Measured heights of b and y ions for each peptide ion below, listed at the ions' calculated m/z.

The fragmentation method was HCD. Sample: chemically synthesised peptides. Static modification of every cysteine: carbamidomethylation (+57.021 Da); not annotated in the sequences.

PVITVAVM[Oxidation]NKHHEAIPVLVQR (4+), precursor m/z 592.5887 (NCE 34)
175.119 0.08 (y1)
197.128 0.55 (b2)
303.178 0.05 (y2)
310.213 0.16 (b3)
356.229 0.29 (y6++)
402.246 0.16 (y3)
411.260 0.06 (b4)
491.594 0.02 (b13+++)
510.329 0.03 (b5)
515.330 0.46 (y4)
552.968 0.03 (b15+++)
581.366 0.07 (b6)
585.319 0.02 (b16+++)
614.398 0.20 (y5)
618.342 0.05 (b17+++)
620.009 0.02 (y16+++)
649.870 0.03 (y11++)
672.366 0.02 (b12++)
686.714 0.02 (y18+++)
711.451 1.00 (y6)
724.409 0.04 (y19+++)
736.888 0.02 (b13++)
770.939 0.02 (y13++)
772.406 0.08 (b14++)
824.535 0.05 (y7)
828.948 0.05 (b15++)
844.457 0.03 (y14++)
893.991 0.02 (y15++)
895.572 0.07 (y8)
929.509 0.04 (y16++)
979.044 0.02 (y17++)
1024.615 0.03 (y9)
1029.568 0.02 (y18++)
1161.674 0.02 (y10)
1298.733 0.01 (y11)

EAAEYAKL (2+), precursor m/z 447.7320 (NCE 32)
132.102 0.32 (y1)
201.087 0.97 (b2)
260.197 1.00 (y2)
272.124 0.11 (b3)
331.234 0.59 (y3)
383.211 0.01 (y7++)
401.167 0.02 (b4)
494.297 0.86 (y4)
623.340 0.36 (y5)
694.377 0.39 (y6)
765.414 0.06 (y7)

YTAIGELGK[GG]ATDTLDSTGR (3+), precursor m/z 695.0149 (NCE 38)
175.119 0.14 (y1)
232.140 0.08 (y2)
265.118 0.22 (b2)
333.188 0.10 (y3)
336.155 0.10 (b3)
420.220 0.72 (y4)
535.247 0.42 (y5)
635.304 0.04 (b6)
639.818 0.04 (y11++)
648.331 0.26 (y6)
749.379 0.63 (y7)
864.406 0.42 (y8)
965.453 0.69 (y9)
1036.491 1.00 (y10)
1278.628 0.09 (y11)
1335.650 0.24 (y12)
1448.734 0.05 (y13)

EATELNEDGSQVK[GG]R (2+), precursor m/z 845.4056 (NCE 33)
175.119 0.17 (y1)
201.087 0.13 (b2)
302.135 0.13 (b3)
417.257 0.17 (y2)
431.177 0.14 (b4)
516.325 0.10 (y3)
516.757 0.01 (y8++)
544.261 0.03 (b5)
573.779 0.02 (y9++)
630.321 0.04 (y10++)
644.384 0.10 (y4)
658.304 0.02 (b6)
694.842 0.02 (y11++)
731.416 0.12 (y5)
745.366 0.03 (y12++)
787.347 0.02 (b7)
788.437 0.61 (y6)
903.464 0.59 (y7)
1032.507 0.49 (y8)
1146.550 1.00 (y9)
1259.634 0.43 (y10)
1388.676 0.11 (y11)
1489.724 0.05 (y12)

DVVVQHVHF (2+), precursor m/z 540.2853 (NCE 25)
166.086 0.44 (y1)
215.103 0.74 (b2)
303.145 0.19 (y2)
314.171 0.57 (b3)
334.169 0.03 (y5++)
383.703 0.22 (y6++)
402.214 0.08 (y3)
413.239 0.13 (b4)
433.238 1.00 (y7++)
457.746 0.29 (b8++)
482.772 0.15 (y8++)
539.273 0.29 (y4)
667.331 0.44 (y5)
678.357 0.07 (b6)
766.399 0.80 (y6)
777.425 0.13 (b7)
865.468 0.58 (y7)
914.484 0.11 (b8)

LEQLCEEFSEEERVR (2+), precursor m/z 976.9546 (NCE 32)
175.119 0.67 (y1)
243.134 0.33 (b2)
371.193 0.83 (b3)
430.288 0.33 (y3)
484.277 0.17 (b4)
559.331 0.33 (y4)
590.783 0.17 (y9++)
791.862 0.17 (y12++)
855.891 1.00 (y13++)
920.413 0.17 (y14++)
1051.517 0.17 (y8)
1469.633 0.17 (y11)

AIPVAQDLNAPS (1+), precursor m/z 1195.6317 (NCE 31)
203.103 0.57 (y2)
274.140 0.20 (y3)
282.181 0.27 (b3)
381.250 0.30 (b4)
452.287 0.30 (b5)
580.345 0.27 (b6)
695.372 0.70 (b7)
808.456 0.40 (b8)
922.499 0.37 (b9)
993.536 1.00 (b10)
1011.511 0.43 (y10)

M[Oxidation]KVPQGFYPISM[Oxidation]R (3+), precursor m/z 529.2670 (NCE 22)
175.119 0.01 (y1)
300.662 0.02 (b5++)
310.165 0.58 (y5++)
329.173 0.02 (b6++)
375.206 0.03 (b3)
391.697 0.20 (y6++)
402.707 0.25 (b7++)
409.186 0.05 (y3)
465.231 0.01 (y7++)
484.239 0.37 (b8++)
522.270 0.07 (y4)
532.765 0.03 (b9++)
600.317 0.03 (b5)
606.298 0.03 (y10++)
619.323 1.00 (y5)
655.832 0.01 (y11++)
657.339 0.06 (b6)
706.341 0.01 (b12++)
782.387 0.16 (y6)
804.407 0.24 (b7)
967.471 0.15 (b8)
986.476 0.03 (y8)

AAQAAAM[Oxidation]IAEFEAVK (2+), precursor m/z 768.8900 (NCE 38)
143.081 0.52 (b2)
147.113 0.29 (y1)
246.181 0.19 (y2)
271.140 1.00 (b3)
317.218 0.29 (y3)
342.177 0.42 (b4)
397.208 0.05 (y7++)
413.214 0.12 (b5)
446.261 0.22 (y4)
484.251 0.07 (b6)
593.329 0.25 (y5)
631.287 0.05 (b7)
722.372 0.12 (y6)
744.371 0.06 (b8)
793.409 0.22 (y7)
815.408 0.05 (b9)
906.493 0.11 (y8)
1053.529 0.03 (y9)
1124.566 0.04 (y10)
1195.603 0.03 (y11)
1266.640 0.02 (y12)